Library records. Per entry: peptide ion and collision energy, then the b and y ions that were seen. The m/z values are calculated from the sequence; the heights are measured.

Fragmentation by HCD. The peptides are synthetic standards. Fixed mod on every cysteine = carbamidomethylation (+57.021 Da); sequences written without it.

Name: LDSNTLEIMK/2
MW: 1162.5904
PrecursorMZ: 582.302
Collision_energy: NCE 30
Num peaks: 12
147.113 29 y1+
229.118 57 b2+
278.153 23 y2+
316.150 6 b3+
391.237 20 y3+
520.280 24 y4+
633.364 26 y5+
734.412 23 y6+
773.368 5 b7+
848.455 16 y7+
935.487 100 y8+
1050.514 64 y9+

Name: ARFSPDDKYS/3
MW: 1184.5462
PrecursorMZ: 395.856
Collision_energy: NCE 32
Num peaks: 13
106.050 18 y1+
228.146 37 b2+
231.627 2 b4++
269.113 7 y2+
362.661 9 y6++
375.214 24 b3+
397.208 8 y3+
462.246 100 b4+
512.235 11 y4+
627.262 10 y5+
674.326 4 b6+
724.315 4 y6+
789.353 5 b7+

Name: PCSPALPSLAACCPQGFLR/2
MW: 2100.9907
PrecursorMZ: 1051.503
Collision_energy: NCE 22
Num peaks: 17
175.119 3 y1+
258.091 5 b2+
345.123 14 b3+
513.213 7 b5+
626.297 80 b6+
877.435 4 y7+
879.445 21 y16++
922.961 18 y17++
923.466 17 b9+
994.503 6 b10+
1002.976 5 y18++
1108.503 13 y9+
1179.540 16 y10+
1225.570 6 b12+
1476.709 100 y13+
1757.883 14 y16+
1927.886 5 b18+

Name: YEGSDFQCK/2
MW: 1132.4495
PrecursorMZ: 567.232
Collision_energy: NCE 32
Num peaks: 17
147.113 4 y1+
293.113 36 b2+
307.143 32 y2+
349.152 1 y5++
350.135 5 b3+
392.668 1 y6++
435.202 9 y3+
437.167 1 b4+
485.700 1 y8++
552.194 1 b5+
582.270 20 y4+
697.297 10 y5+
699.262 1 b6+
784.329 9 y6+
827.321 1 b7+
841.351 100 y7+
970.393 23 y8+

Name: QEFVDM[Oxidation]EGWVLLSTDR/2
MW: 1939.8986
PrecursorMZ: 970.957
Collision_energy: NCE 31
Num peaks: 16
175.119 41 y1+
258.108 50 b2+
290.146 9 y2+
391.194 17 y3+
405.177 48 b3+
478.226 100 y4+
504.245 4 b4+
591.310 62 y5+
704.394 83 y6+
803.462 53 y7+
989.541 34 y8+
1046.563 71 y9+
1175.605 33 y10+
1322.641 14 y11+
1437.668 20 y12+
1536.736 6 y13+

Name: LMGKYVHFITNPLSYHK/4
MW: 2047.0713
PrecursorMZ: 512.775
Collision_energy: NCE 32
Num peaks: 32
147.113 29 y1+
245.132 11 b2+
267.637 3 y4++
284.172 24 y2+
372.706 22 y6++
415.223 11 b7++
429.727 2 y7++
430.248 2 b4+
447.235 12 y3+
485.930 4 y12+++
488.757 22 b8++
534.267 100 y4+
536.793 2 y9++
545.299 15 b9++
593.312 3 b5+
595.823 15 b10++
601.990 9 y15+++
610.327 5 y10++
645.670 6 y16+++
647.351 19 y5+
652.845 74 b11++
678.857 3 y11++
692.380 7 b6+
701.371 3 b12++
744.404 20 y6+
809.922 2 y13++
829.439 8 b7+
858.447 5 y7+
902.481 3 y15++
959.495 7 y8+
976.507 3 b8+
1089.591 3 b9+

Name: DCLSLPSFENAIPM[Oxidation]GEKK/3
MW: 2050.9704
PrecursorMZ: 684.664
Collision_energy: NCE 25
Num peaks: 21
147.113 2 y1+
275.208 2 y2+
276.065 53 b2+
353.184 2 y6++
389.149 15 b3+
409.726 1 y7++
461.272 1 y4+
476.181 8 b4+
502.266 1 y9++
589.265 2 b5+
640.321 2 y11++
683.837 2 y12++
705.360 21 y6+
732.364 100 y13++
788.906 26 y14++
818.444 2 y7+
832.422 72 y15++
888.964 51 y16++
889.481 48 y8+
1003.524 2 y9+
1132.567 1 y10+

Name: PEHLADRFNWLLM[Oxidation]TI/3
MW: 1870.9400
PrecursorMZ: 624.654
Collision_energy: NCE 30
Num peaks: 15
132.102 25 y1+
227.103 6 b2+
233.150 48 y2+
364.162 11 b3+
380.185 6 y3+
477.246 6 b4+
540.765 14 b9++
633.804 84 b10++
690.346 100 b11++
746.888 75 b12++
820.406 21 b13++
870.930 6 b14++
1080.522 8 b9+
1266.601 6 b10+
1379.686 6 b11+

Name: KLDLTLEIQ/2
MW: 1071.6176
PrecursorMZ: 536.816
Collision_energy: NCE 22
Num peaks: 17
147.076 88 y1+
242.186 2 b2+
260.160 35 y2+
342.718 1 b6++
357.213 2 b3+
389.203 6 y3+
407.239 5 b7++
463.781 4 b8++
470.297 8 b4+
502.287 6 y4+
571.345 8 b5+
603.335 5 y5+
684.429 14 b6+
716.419 1 y6+
813.472 57 b7+
831.446 1 y7+
926.556 100 b8+